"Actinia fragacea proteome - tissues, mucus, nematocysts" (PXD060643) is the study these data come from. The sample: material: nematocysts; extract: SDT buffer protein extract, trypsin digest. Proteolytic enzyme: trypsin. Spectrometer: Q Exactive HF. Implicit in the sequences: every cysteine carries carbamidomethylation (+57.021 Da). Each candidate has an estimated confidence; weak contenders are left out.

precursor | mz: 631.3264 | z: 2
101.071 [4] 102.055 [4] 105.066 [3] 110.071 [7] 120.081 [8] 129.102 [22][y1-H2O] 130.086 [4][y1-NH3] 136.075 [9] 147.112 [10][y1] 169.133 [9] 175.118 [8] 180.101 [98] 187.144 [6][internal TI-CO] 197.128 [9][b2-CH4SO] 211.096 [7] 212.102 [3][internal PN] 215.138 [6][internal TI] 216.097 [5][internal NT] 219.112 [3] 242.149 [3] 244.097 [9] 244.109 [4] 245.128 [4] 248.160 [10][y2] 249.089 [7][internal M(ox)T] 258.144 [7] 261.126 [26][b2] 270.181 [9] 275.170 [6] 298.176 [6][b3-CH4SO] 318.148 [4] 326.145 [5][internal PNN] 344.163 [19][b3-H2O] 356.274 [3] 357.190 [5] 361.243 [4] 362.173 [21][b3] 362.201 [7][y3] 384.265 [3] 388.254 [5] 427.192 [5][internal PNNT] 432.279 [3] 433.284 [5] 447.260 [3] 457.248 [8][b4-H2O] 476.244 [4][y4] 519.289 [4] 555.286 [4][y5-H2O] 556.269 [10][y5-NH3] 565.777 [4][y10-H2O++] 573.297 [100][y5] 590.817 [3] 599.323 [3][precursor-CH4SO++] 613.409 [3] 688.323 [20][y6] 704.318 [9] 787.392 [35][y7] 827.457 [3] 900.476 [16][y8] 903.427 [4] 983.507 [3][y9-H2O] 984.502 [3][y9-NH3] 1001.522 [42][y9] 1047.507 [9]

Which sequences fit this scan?
LM(ox)TIVDPNNTK (firm, 99%)

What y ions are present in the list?
y1, y2, y3, y4, y5, y6, y7, y8 and y9.

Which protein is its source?
Alpha-actinin-1-like (LOC116297027, A0A6P8HXB0, Actinia tenebrosa), residues 783 to 793.

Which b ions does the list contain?
b2 and b3.

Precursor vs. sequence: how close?
Calculation gives m/z 631.3265, hence an error of -0.1 ppm.